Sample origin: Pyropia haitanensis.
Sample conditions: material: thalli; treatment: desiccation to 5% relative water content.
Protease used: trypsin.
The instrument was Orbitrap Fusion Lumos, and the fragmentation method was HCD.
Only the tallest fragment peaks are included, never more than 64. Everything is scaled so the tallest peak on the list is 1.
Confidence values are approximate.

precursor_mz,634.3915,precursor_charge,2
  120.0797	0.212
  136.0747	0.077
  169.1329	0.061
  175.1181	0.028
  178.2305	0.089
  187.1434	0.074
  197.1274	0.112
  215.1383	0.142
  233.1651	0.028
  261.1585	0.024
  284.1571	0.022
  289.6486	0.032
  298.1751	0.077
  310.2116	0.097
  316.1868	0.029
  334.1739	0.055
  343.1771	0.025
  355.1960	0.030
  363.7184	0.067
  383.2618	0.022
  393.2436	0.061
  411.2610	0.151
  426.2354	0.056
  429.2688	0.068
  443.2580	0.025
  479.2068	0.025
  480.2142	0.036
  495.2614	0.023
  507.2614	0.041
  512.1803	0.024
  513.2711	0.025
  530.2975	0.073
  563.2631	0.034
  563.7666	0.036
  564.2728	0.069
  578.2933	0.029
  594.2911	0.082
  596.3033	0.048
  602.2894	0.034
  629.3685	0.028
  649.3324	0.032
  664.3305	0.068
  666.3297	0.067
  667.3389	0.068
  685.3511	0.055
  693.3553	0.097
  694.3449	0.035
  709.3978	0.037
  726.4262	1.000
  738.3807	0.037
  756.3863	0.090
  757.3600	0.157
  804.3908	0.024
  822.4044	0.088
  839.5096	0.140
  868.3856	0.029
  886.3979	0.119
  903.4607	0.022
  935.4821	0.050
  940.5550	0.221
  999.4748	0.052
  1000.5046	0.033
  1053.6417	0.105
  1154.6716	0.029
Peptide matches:
* ITLTLPVLNAGR (confidence 99%)
Modified residues: none
Chemical formula: C57H102N16O16
Calculated mass: 1266.7660 Da
Mass error: +2.0 ppm
Intensity explained: 51%
Bonds covered: 8 of 11
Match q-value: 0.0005
From protein: Uncharacterized protein (I4F81_009027, A0ACC3C9U0)
Neutral mass: 1266.768 Da
Explained peaks:
  120.0797	0.212 <unknown>
  136.0747	0.077 <unknown>
  169.1329	0.061 <unknown>
  175.1181	0.028 <y1>
  178.2305	0.089 <unknown>
  187.1434	0.074 <a2>
  197.1274	0.112 <b2-H2O>
  215.1383	0.142 <b2>
  233.1651	0.028 <unknown>
  261.1585	0.024 <unknown>
  284.1571	0.022 <unknown>
  289.6486	0.032 <unknown>
  298.1751	0.077 <internal TLT-H2O>
  310.2116	0.097 <b3-H2O>
  316.1868	0.029 <internal TLT>
  334.1739	0.055 <unknown>
  343.1771	0.025 <unknown>
  355.1960	0.030 <unknown>
  363.7184	0.067 <y7^2>
  383.2618	0.022 <unknown>
  393.2436	0.061 <unknown>
  411.2610	0.151 <b4-H2O>
  426.2354	0.056 <unknown>
  429.2688	0.068 <b4>
  443.2580	0.025 <unknown>
  479.2068	0.025 <unknown>
  480.2142	0.036 <unknown>
  495.2614	0.023 <unknown>
  507.2614	0.041 <unknown>
  512.1803	0.024 <unknown>
  513.2711	0.025 <y5-NH3>
  530.2975	0.073 <y5>
  563.2631	0.034 <unknown>
  563.7666	0.036 <unknown>
  564.2728	0.069 <unknown>
  578.2933	0.029 <unknown>
  594.2911	0.082 <unknown>
  596.3033	0.048 <unknown>
  602.2894	0.034 <unknown>
  629.3685	0.028 <y6>
  649.3324	0.032 <unknown>
  664.3305	0.068 <unknown>
  666.3297	0.067 <unknown>
  667.3389	0.068 <unknown>
  685.3511	0.055 <unknown>
  693.3553	0.097 <unknown>
  694.3449	0.035 <unknown>
  709.3978	0.037 <y7-NH3>
  726.4262	1.000 <y7>
  738.3807	0.037 <unknown>
  756.3863	0.090 <unknown>
  757.3600	0.157 <unknown>
  804.3908	0.024 <unknown>
  822.4044	0.088 <unknown>
  839.5096	0.140 <y8>
  868.3856	0.029 <unknown>
  886.3979	0.119 <unknown>
  903.4607	0.022 <unknown>
  935.4821	0.050 <unknown>
  940.5550	0.221 <y9>
  999.4748	0.052 <unknown>
  1000.5046	0.033 <unknown>
  1053.6417	0.105 <y10>
  1154.6716	0.029 <y11>